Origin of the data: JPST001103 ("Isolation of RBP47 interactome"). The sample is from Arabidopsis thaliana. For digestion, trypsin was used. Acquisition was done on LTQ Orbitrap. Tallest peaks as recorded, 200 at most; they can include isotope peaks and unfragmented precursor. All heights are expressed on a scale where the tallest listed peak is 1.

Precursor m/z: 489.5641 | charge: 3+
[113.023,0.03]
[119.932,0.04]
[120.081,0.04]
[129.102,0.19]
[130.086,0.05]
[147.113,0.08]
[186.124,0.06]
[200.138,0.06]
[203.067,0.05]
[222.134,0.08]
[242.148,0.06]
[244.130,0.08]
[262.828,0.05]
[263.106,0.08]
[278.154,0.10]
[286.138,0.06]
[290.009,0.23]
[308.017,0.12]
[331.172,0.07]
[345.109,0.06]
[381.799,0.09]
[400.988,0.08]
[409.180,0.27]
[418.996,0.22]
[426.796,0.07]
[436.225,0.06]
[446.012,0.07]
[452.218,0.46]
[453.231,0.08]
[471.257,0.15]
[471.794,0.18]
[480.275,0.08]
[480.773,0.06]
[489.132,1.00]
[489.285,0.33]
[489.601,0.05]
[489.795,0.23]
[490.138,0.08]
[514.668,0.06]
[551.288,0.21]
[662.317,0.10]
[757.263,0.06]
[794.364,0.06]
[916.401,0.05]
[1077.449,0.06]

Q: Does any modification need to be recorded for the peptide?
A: No reportable modification.

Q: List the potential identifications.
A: GKDGLSDDQVSSMK
Confidence in the match: confident
Not ruled out: n/a

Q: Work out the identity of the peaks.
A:
129.102 y1-H2O
130.086 y1-NH3
147.113 y1
186.124 b2
278.154 y2
286.138 internal-DGL
331.172 y6-H2O^2+
452.218 y4
471.257 b5
551.288 y5
662.317 y6-NH3
794.364 y7
916.401 b9

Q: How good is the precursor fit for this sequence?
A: We calculate m/z 489.5646, so the error is -1.0 ppm.

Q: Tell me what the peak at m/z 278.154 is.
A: The ion y2 accounts for m/z 278.154: the last 2 residues (MK), charge 1+.

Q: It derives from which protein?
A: Probable calcium-binding protein CML13 (CML13, Q94AZ4), residues 2 to 15; it is shared, with other genes numbering 1.

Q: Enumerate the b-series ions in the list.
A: b2, b5 and b9.